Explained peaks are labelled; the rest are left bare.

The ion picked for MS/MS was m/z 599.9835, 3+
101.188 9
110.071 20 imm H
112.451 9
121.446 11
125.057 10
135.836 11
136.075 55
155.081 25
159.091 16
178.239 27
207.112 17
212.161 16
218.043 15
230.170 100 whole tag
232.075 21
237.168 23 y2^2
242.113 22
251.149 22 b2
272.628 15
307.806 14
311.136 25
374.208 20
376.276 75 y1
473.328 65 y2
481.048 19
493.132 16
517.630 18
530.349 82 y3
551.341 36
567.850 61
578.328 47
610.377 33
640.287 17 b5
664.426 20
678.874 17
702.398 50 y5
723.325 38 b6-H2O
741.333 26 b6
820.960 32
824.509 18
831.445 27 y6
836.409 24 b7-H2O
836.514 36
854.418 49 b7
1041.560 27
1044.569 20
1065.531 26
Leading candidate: IHC[+57.0215]TQTLLEGDGPK[+229.1629]
Probability: 99%
Other candidates: none found
Chemical formula: C74[13C]4H129N20[15N]O25S; Theoretical neutral mass: 1796.9294 Da; Precursor mass error: -0.4 ppm; Cleavages seen: 9 of 13; Organism: Felis catus; Order taken from the database: I1-H2, C3-Q5, G10-D11

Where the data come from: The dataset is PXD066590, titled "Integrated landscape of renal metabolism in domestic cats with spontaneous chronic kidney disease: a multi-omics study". The material is from Felis catus. The sample was digested using trypsin. Spectra were acquired on Orbitrap Fusion Lumos.